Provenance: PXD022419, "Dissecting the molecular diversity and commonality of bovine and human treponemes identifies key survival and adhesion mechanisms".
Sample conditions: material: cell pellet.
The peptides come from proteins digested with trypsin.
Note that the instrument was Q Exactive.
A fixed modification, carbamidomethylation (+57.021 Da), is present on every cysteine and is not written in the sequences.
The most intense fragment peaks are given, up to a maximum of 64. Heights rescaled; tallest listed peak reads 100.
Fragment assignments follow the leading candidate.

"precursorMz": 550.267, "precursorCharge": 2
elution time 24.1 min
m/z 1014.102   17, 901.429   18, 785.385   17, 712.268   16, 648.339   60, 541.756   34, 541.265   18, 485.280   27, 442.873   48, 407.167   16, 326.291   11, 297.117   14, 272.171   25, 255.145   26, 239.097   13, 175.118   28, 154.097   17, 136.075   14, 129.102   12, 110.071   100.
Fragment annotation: 175.118 = y1 +R; 272.171 = y2 +P; 485.280 = y4 +NV; 648.339 = y5 +Y; 255.145 = y2-NH3; 297.117 = b3-H2O; 712.268 = b6-NH3; 541.265 = precursor-H2O++; 541.756 = precursor-NH3++; 110.071 = Imm-H; 136.075 = Imm-Y
Peptide call: QADHYNVPR
Confidence: very strong, 98%
Mods: none
Molecular formula: C47H70N16O15
Calculated monoisotopic mass: 1098.5207 Da
Share of listed intensity explained: 68%
From protein: Elongation factor G (fusA, A0AA87NUB7)
Position in protein: 117-125